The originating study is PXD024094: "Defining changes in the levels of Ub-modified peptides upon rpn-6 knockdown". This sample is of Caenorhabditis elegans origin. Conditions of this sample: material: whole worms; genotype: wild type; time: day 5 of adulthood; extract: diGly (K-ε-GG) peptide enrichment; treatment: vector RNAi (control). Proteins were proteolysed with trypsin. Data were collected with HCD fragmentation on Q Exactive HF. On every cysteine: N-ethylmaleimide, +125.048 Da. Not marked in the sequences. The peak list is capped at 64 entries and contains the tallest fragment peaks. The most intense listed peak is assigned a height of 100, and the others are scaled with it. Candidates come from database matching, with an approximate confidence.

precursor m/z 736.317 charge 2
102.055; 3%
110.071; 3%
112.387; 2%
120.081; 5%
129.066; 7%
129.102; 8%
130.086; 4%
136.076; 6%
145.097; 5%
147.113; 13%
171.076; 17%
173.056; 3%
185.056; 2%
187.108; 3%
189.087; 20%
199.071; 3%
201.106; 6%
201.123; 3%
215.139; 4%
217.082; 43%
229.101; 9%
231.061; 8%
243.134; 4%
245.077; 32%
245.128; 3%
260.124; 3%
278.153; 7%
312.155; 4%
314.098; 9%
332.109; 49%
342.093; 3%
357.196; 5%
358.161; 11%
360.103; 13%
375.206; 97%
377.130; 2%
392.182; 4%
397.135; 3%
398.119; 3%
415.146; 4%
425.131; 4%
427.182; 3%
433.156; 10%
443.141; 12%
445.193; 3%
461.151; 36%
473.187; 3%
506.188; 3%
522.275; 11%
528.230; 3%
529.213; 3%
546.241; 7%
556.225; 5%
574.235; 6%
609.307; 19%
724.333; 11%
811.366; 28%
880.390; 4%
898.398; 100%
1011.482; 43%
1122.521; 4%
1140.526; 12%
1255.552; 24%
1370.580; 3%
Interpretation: TDDELSSDSFPMK, 0.99
Modifications: none
Molecular formula: C61H94N14O26S
Calculated monoisotopic mass: 1470.6184 Da
Intensity explained: 89%
Bonds covered: 12 of 12
Cleavage: one end was not made by the enzyme
Fragment matches:
* 102.055 = imm(E)
* 120.081 = imm(F)
* 129.102 = y1-H2O+
* 130.086 = y1-NH3+
* 147.113 = y1+
* 189.087 = a2+
* 199.071 = b2-H2O+
* 201.106 = int. PM-CO
* 201.123 = int. LS
* 215.139 = int. EL-CO
* 217.082 = b2+
* 229.101 = int. PM
* 231.061 = int. DD
* 243.134 = int. EL
* 245.077 = int. DE
* 245.128 = int. FP
* 278.153 = y2+
* 314.098 = b3-H2O+
* 332.109 = b3+
* 342.093 = int. DDE-H2O
* 357.196 = y3-H2O+
* 358.161 = int. DEL
* 360.103 = int. DDE
* 375.206 = y3+
* 377.130 = int. SSDS
* 433.156 = a4+
* 443.141 = b4-H2O+
* 445.193 = int. DELS
* 461.151 = b4+
* 473.187 = int. DDEL
* 522.275 = y4+
* 546.241 = a5+
* 556.225 = b5-H2O+
* 574.235 = b5+
* 609.307 = y5+
* 724.333 = y6+
* 811.366 = y7+
* 880.390 = y8-H2O+
* 898.398 = y8+
* 1011.482 = y9+
* 1122.521 = y10-H2O+
* 1140.526 = y10+
* 1255.552 = y11+
* 1370.580 = y12+